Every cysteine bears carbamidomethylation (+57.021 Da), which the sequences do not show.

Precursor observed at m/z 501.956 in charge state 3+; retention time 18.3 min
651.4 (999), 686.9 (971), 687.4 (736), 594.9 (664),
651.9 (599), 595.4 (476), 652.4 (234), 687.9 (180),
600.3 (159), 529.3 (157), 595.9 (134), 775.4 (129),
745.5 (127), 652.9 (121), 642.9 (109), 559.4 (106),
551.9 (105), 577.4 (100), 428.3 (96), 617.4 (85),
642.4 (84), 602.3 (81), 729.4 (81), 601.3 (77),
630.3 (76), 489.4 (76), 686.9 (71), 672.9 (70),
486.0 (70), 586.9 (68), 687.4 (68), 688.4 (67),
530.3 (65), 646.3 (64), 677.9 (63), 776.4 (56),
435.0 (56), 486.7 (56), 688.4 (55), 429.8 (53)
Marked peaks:
ion	m/z
y11 2+	651.4
y12 2+	686.9
y10 2+	594.9
y5-NH3	600.3
y6	745.5
y5	617.4
y5-NH3 13C	601.3
y4	489.4
b6	646.3
y7 2+	429.8
Shortlist:
- MALSQDIQKTIKK, probability 0.99
Chemical formula: C65H118N18O20S; Theoretical neutral mass: 1502.8490 Da; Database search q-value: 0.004; Source protein: Caprin-1 (CAPRIN1, Q14444); Position in protein: 117-129; Measured neutral mass: 1502.846 Da; Termini: one end was not made by the enzyme

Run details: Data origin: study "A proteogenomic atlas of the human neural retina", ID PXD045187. Sample source (organism): Homo sapiens. Sample details: material: neural retina; clinical group: healthy (no visual impairment). Proteins were digested with chymotrypsin. The instrument was timsTOF Pro 2. The fragment scans are low resolution (about ±0.5 m/z).